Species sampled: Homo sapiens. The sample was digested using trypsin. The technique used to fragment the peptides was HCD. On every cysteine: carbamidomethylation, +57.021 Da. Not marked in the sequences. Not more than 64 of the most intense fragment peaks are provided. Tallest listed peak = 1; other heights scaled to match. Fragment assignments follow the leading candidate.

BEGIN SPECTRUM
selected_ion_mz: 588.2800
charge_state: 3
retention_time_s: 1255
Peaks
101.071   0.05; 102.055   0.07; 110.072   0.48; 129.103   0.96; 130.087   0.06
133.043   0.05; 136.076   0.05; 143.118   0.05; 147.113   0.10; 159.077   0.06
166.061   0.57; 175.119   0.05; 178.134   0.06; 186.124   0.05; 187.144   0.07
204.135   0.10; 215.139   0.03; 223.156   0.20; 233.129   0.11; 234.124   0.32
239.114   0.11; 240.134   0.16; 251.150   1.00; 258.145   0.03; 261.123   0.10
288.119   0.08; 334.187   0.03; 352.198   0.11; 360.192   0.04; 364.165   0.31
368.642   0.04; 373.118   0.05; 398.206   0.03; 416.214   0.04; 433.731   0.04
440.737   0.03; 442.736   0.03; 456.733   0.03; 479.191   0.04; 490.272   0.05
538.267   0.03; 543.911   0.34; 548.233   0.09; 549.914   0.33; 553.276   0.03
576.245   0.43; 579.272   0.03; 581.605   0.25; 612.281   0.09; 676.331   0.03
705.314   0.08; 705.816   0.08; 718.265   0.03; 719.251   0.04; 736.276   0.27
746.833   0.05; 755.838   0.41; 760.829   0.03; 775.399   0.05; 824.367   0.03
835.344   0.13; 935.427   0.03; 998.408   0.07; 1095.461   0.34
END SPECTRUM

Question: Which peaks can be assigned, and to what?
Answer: 147.113: y1 +K, 204.135: y2 +G, 364.165: y3 +C, 479.191: y4 +D, 576.245: y5 +P, 736.276: y6 +C, 368.642: y6^2, 835.344: y7 +V, 251.150: b2 +IH, 352.198: b3 +T, 538.267: b5 +GE, 129.103: y1-H2O, 130.087: y1-NH3, 186.124: y2-H2O, 718.265: y6-H2O, 719.251: y6-NH3, 334.187: b3-H2O, 223.156: a2, 288.119: internal TGE, 373.118: internal CPD, 102.055: imm E, 110.072: imm H, 133.043: imm C(cam)

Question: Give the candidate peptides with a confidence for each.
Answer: {"IHTGERPHVCPDCGK": "strong"}